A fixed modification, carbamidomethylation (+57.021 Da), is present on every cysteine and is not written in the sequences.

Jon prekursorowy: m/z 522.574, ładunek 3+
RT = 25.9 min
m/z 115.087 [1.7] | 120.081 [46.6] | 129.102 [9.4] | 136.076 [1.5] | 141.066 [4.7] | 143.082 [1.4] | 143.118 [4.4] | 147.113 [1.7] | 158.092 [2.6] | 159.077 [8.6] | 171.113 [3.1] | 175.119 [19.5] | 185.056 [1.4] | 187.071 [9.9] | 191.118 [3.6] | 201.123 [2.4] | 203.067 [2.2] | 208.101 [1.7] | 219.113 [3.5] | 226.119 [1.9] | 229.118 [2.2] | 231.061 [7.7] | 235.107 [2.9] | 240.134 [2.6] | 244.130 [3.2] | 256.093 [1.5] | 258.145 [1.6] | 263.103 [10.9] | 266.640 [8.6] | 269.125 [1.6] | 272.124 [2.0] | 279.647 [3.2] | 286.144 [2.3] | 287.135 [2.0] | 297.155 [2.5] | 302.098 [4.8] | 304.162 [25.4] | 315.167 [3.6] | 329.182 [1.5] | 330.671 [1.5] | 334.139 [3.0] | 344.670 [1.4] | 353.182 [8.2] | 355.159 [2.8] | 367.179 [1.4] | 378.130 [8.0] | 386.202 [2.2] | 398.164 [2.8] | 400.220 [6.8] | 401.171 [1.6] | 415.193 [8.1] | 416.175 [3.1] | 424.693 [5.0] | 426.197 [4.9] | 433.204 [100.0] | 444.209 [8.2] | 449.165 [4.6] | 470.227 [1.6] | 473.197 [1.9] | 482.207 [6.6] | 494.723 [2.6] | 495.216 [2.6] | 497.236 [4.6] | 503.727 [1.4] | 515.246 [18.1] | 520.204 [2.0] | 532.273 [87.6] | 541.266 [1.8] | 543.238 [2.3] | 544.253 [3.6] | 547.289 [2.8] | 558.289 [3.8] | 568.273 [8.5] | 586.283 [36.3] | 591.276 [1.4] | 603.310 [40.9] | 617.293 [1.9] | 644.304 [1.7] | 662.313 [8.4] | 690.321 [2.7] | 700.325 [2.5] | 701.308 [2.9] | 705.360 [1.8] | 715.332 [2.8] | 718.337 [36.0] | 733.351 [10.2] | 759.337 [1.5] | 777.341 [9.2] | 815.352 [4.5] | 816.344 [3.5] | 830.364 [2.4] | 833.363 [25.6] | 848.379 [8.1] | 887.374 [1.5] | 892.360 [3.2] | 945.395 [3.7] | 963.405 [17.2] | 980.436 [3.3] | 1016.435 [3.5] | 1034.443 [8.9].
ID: ADKEAAFDDAVEER (confidence 99%)
PTMs: none
Matched intensity: 87%
Ion assignments: 115.087: internal AA-CO | 120.081: imm(F) | 143.082: internal AA | 143.118: internal AV-CO | 158.092: y1-NH3 | 159.077: a2 | 171.113: internal AV | 175.119: y1 | 187.071: b2 | 191.118: internal AF-CO | 201.123: internal VE-CO | 203.067: internal DD-CO | 208.101: y3-H2O^2+ | 219.113: internal AF | 229.118: internal VE | 231.061: internal DD | 235.107: internal FD-CO | 240.134: internal KE-H2O | 244.130: internal DK | 258.145: internal KE | 263.103: internal FD | 266.640: y4^2+ | 272.124: internal EAA | 287.135: y2-NH3 | 297.155: b3-H2O | 302.098: internal DDA | 304.162: y2 | 315.167: b3 | 329.182: internal KEA | 334.139: internal AFD | 367.179: b7^2+ | 378.130: internal FDD | 400.220: internal KEAA | 415.193: y3-H2O | 416.175: y3-NH3 | 424.693: b8^2+ | 426.197: b4-H2O | 433.204: y3 | 444.209: b4 | 449.165: internal AFDD | 473.197: b9-H2O^2+ | 482.207: b9^2+ | 497.236: b5-H2O | 515.246: b5 | 532.273: y4 | 558.289: a6 | 568.273: b6-H2O | 586.283: b6 | 603.310: y5 | 690.321: y12^2+ | 700.325: y6-H2O | 701.308: y6-NH3 | 705.360: a7 | 718.337: y6 | 733.351: b7 | 815.352: y7-H2O | 816.344: y7-NH3 | 830.364: b8-H2O | 833.363: y7 | 848.379: b8 | 945.395: b9-H2O | 963.405: b9 | 980.436: y8 | 1016.435: b10-H2O | 1034.443: b10

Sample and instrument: Conditions of this sample: run type: standard. Precursor fragmentation: HCD. The peptides are synthetic standards.